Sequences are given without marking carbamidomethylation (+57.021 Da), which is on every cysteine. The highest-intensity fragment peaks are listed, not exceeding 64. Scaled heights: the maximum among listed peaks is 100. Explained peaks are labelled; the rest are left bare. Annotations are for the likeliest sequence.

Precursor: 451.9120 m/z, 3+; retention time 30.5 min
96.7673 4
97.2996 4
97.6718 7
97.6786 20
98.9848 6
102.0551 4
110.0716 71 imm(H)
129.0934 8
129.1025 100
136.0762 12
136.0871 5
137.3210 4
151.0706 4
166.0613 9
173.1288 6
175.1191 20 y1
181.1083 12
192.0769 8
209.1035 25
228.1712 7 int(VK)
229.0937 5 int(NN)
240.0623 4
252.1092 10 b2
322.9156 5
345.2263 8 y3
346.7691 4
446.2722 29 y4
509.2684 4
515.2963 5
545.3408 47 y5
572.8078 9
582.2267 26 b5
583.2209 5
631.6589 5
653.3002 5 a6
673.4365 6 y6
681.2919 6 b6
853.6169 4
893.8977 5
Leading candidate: HNNTDVKVTVAR (prob. 99%)
Error: -1.4 ppm
Explained intensity: 45%
Cleavages seen: 7 of 11
Source protein: DUF4139 domain-containing protein (LtaPh_3010400, A0A640KT96)
Protein positions: 372-383
Precursor neutral mass: 1352.714 Da

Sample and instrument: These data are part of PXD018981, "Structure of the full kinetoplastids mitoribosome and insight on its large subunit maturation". Species listed for the study: Leishmania tarentolae and Trypanosoma cruzi cruzi. The proteins underwent trypsin digestion. Instrument and fragmentation method: Q Exactive, HCD.